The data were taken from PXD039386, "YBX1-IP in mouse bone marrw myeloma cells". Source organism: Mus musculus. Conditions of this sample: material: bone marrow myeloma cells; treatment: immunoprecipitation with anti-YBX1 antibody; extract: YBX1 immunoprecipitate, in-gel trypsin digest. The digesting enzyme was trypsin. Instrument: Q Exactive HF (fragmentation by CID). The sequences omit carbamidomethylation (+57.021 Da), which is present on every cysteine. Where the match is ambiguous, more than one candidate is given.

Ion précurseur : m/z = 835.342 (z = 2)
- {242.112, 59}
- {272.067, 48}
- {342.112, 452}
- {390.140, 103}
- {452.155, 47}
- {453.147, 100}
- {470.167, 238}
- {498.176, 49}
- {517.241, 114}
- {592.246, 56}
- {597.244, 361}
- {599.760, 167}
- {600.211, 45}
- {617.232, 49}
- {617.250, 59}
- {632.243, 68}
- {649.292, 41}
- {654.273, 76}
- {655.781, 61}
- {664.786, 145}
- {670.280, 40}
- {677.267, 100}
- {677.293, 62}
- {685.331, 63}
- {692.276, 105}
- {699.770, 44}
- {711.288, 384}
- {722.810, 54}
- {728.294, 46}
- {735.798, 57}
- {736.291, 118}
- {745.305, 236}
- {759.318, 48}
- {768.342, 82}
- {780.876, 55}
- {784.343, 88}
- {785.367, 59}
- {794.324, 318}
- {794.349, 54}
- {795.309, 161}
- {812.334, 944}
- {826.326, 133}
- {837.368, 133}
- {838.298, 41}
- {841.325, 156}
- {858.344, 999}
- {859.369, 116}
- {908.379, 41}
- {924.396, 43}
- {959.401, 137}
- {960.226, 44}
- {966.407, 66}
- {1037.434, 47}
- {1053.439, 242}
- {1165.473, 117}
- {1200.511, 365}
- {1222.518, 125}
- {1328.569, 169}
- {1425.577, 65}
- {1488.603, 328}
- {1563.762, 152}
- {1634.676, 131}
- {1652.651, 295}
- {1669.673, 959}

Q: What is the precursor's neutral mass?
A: Neutral mass = 2 × (m/z − 1.00728) = 1668.669 Da.

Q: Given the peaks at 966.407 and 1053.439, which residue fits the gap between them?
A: Peak-to-peak difference 87.032; matches serine (S), residue mass 87.032.

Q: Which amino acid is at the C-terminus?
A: Residue: tyrosine (Y).

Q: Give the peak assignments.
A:
y2: 342.112
y3: 470.167
y4: 617.232
y7: 858.344
y8: 959.401
b4: 498.176
b5: 597.244
b6: 711.288
b7: 812.334
b9: 966.407
b10: 1053.439
b11: 1200.511
b12: 1328.569
b12²⁺: 664.786
b13: 1488.603
y3-NH3: 453.147
y4-NH3: 600.211
y7-NH3: 841.325
b7-H2O: 794.324
b7-NH3: 795.309
b11-NH3²⁺: 592.246
b12-H2O²⁺: 655.781
b13-H2O²⁺: 735.798
b13-NH3²⁺: 736.291
a7: 784.343
p-H2O²⁺: 826.326
p: 1669.673
int PGS: 242.112
int PGSFQ: 517.241
int PGSFQC: 677.267

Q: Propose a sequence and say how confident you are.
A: AEHCVNTPGSFQCY 99%

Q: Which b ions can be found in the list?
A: b4, b5, b6, b7, b9, b10, b11, b12 and b13.